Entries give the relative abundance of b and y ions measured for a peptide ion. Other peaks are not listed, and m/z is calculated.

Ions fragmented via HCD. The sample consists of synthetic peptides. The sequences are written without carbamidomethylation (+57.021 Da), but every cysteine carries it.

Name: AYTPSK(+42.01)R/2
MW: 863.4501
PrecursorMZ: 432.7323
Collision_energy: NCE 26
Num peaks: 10
175.119 3 y1
235.108 38 b2
265.158 29 y4^2
315.682 22 y5^2
336.155 12 b3
345.224 1 y2
432.257 16 y3
529.309 100 y4
630.357 51 y5
793.420 1 y6

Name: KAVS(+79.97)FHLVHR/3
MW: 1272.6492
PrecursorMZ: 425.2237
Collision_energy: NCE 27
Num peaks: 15
175.119 52 y1
200.139 3 b2
262.669 12 y4^2
299.208 4 b3
312.178 39 y2
331.198 26 y5^2
375.670 15 b6^2
404.732 21 y6^2
411.246 100 y3
537.766 5 y8^2
573.284 22 y9^2
661.389 26 y5
750.333 5 b6
808.458 10 y6
962.486 3 b8

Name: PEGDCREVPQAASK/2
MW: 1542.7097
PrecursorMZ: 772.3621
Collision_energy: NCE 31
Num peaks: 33
147.113 15 y1
227.103 12 b2
234.145 57 y2
305.182 33 y3
376.219 32 y4
399.151 18 b4
472.201 10 b8^2
504.278 4 y5
520.727 7 b9^2
559.182 2 b5
573.290 54 y10^2
584.756 35 b10^2
601.330 81 y6
620.275 47 b11^2
630.804 2 y11^2
655.793 40 b12^2
659.314 40 y12^2
699.309 18 b13^2
700.399 6 y7
723.836 11 y13^2
829.441 2 y8
844.325 17 b7
943.394 100 b8
985.543 2 y9
1040.447 4 b9
1145.573 13 y10
1168.505 20 b10
1239.542 24 b11
1260.600 2 y11
1310.579 34 b12
1317.622 9 y12
1397.611 9 b13
1446.664 3 y13

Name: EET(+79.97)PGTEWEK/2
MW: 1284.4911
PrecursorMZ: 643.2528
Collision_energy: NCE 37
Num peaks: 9
147.113 59 y1
259.092 14 b2
276.155 70 y2
423.703 35 y7^2
462.235 41 y3
591.277 13 y4
692.325 25 y5
749.346 58 y6
846.399 100 y7

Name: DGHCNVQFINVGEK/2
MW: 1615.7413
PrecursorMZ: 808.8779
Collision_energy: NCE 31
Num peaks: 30
147.113 34 y1
276.155 12 y2
310.115 100 b3
333.177 97 y3
406.161 7 b7^2
432.245 49 y4
470.145 41 b4
479.695 14 b8^2
536.237 3 b9^2
546.288 84 y5
584.188 43 b5
593.259 3 b10^2
642.793 4 b11^2
654.324 4 y11^2
659.372 41 y6
683.257 62 b6
722.854 59 y12^2
751.364 12 y13^2
806.441 43 y7
811.315 50 b7
934.499 50 y8
958.384 54 b8
1033.568 26 y9
1071.468 31 b9
1147.611 43 y10
1185.511 23 b10
1284.579 12 b11
1307.641 52 y11
1341.600 5 b12
1470.643 4 b13